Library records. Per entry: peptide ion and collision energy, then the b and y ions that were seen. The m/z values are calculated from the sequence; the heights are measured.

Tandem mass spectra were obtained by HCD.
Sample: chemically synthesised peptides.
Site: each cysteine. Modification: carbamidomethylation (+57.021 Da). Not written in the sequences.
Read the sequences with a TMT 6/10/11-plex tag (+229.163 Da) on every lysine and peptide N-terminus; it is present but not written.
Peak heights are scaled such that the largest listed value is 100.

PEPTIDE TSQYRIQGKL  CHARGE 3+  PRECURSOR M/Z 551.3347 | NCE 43
132.102	22	y1
331.218	44	b1
418.250	50	b2
433.240	39	b5^2
472.316	11	y6^2
489.360	19	y2
546.308	100	b3
546.381	83	y3
553.811	10	b7^2
582.322	6	b8^2
617.877	10	y8^2
661.393	28	y9^2
674.440	72	y4
709.372	33	b4
787.524	40	y5
1163.637	6	b8

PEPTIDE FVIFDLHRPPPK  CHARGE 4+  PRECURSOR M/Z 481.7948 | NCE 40
237.168	3	y2^2
285.694	7	y3^2
320.870	7	y6^3
334.221	3	y4^2
376.276	30	y1
377.239	77	b1
412.271	9	y5^2
473.328	39	y2
476.307	100	b2
480.801	22	y6^2
537.343	27	y7^2
570.381	24	y3
589.391	40	b3
594.856	24	y8^2
667.434	43	y4
668.390	19	y9^2
736.460	4	b4
851.486	19	b5

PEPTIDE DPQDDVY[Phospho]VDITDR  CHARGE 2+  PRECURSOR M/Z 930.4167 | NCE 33
175.119	36	y1
290.146	3	y2
345.197	100	b1
391.194	11	y3
442.250	2	b2
504.278	48	y4
570.308	6	b3
619.305	6	y5
685.335	26	b4
718.373	3	y6
758.322	9	y12^2
800.362	23	b5
899.431	11	b6
961.403	4	y7
1060.471	14	y8
1142.460	4	b7
1175.498	16	y9
1241.529	4	b8
1290.525	5	y10
1356.556	17	b9
1469.640	3	b10
1515.636	30	y12
1685.714	7	b12

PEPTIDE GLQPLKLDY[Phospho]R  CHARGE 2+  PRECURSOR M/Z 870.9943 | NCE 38
175.119	9	y1
287.192	17	b1
400.276	25	b2
418.149	100	y2
528.334	46	b3
533.176	4	y3
548.368	5	b6^2
604.910	4	b7^2
607.331	6	y7^2
625.387	3	b4
646.260	8	y4
662.424	17	b8^2
727.902	2	y9^2
738.471	6	b5
783.938	3	b9^2
1003.518	4	y5
1095.729	7	b6
1208.813	3	b7
1213.654	17	y7
1323.840	27	b8
1454.797	1	y9
1566.870	5	b9

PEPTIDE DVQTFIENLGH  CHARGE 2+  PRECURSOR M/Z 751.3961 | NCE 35
156.077	100	y1
213.098	79	y2
326.182	16	y3
345.197	13	b1
440.225	10	y4
444.266	12	b2
569.268	7	y5
572.324	20	b3
673.372	32	b4
682.352	2	y6
820.440	54	b5
933.524	29	b6
1062.567	29	b7
1176.610	33	b8
1289.694	11	b9
1346.715	14	b10

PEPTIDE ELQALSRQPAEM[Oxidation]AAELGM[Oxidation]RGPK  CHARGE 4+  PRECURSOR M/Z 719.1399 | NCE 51
237.168	8	y2^2
343.729	11	y4^2
359.213	96	b1
376.276	73	y1
472.297	59	b2
473.328	47	y2
502.300	3	y7^2
514.309	24	b7^2
530.350	55	y3
541.279	4	y13^3
578.338	12	b8^2
600.355	100	b3
626.864	6	b9^2
662.383	11	b10^2
671.393	82	b4
726.904	18	b11^2
784.477	36	b5
871.509	19	b6
890.508	4	y6
992.522	11	b16^2
1027.610	4	b7
1137.598	6	y19^2

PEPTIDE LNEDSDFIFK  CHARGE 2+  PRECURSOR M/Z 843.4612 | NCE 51
343.254	100	b1
376.276	51	y1
457.297	56	b2
523.344	30	y2
586.340	22	b3
636.428	4	y3
701.367	49	b4
783.497	1	y4
788.399	9	b5
903.426	50	b6
1050.494	1	b7

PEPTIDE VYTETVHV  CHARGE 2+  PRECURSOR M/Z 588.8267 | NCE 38
118.086	2	y1
255.145	98	y2
329.239	18	b1
354.214	3	y3
492.302	17	b2
530.287	5	b7^2
593.350	14	b3
722.392	48	b4
823.440	100	b5
922.508	39	b6

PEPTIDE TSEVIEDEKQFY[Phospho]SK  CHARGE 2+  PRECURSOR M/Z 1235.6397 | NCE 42
331.218	26	b1
376.276	40	y1
418.250	19	b2
463.308	27	y2
547.292	100	b3
646.361	55	b4
706.337	10	y3
745.411	7	b9^2
759.445	21	b5
853.406	17	y4
888.488	10	b6
1003.515	33	b7
1004.489	9	b12^2
1132.557	12	b8
1489.815	8	b9
1617.874	7	b10

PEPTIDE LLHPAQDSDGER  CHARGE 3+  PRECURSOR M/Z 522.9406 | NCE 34
175.119	18	y1
297.202	36	b3^2
343.254	32	b1
345.729	12	b4^2
361.183	46	y3
381.247	22	b5^2
403.667	1	y7^2
445.276	7	b6^2
456.338	94	b2
476.210	4	y4
487.712	54	y9^2
502.790	7	b7^2
563.242	27	y5
593.397	100	b3
603.819	5	b9^2
632.330	2	b10^2
678.269	24	y6
696.852	1	b11^2
761.487	1	b5
806.328	35	y7
877.365	24	y8
974.417	11	y9

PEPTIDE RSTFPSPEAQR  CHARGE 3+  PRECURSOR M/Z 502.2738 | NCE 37
175.119	44	y1
193.639	9	b1^2
237.155	6	b2^2
287.679	15	b3^2
300.659	31	y5^2
303.178	4	y2
344.175	2	y6^2
361.213	18	b4^2
374.215	39	y3
386.271	3	b1
392.701	7	y7^2
409.740	19	b5^2
453.256	37	b6^2
473.303	1	b2
501.782	4	b7^2
566.303	49	b8^2
574.351	6	b3
600.310	100	y5
601.822	15	b9^2
665.851	8	b10^2
687.342	38	y6
721.419	17	b4
784.395	56	y7
905.504	7	b6
931.463	5	y8
1032.511	3	y9
1119.543	2	y10
1131.600	2	b8

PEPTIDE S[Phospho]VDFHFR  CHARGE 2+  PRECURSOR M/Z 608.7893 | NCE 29
175.119	39	y1
322.187	13	y2
397.169	16	b1
448.199	8	b5^2
459.246	14	y3
521.733	3	b6^2
606.315	100	y4
611.264	43	b3
721.342	7	y5
758.332	6	b4
820.410	13	y6
895.391	4	b5
1042.460	2	b6